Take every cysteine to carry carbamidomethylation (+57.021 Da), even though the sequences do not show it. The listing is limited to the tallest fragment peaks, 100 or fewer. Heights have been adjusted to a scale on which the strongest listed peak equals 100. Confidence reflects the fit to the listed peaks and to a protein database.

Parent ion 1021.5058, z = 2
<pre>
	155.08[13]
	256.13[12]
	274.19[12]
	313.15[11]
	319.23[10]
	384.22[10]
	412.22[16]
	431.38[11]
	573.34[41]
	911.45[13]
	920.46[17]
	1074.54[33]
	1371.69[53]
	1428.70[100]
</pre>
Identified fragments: int. PG at 155.08; int. TPG at 256.13; y2+ at 274.19; int. PGTG at 313.15; int. PGTGV at 412.22; y5+ at 573.34; y19-H2O++ at 911.45; y19++ at 920.46; y10+ at 1074.54; y13+ at 1371.69; y14+ at 1428.70
First choice: TTPGTGVGPEAGETVDGLEVR (0.90)
Molecular formula: C85H140N24O34
Matched intensity: 91%
Bond coverage: 6 of 20

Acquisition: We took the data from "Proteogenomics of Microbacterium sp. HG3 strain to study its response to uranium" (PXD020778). Sampled organism(s): Microbacterium sp. Conditions of this sample: strain: HG3. The peptides come from proteins digested with trypsin. Instrument of acquisition: Q Exactive HF.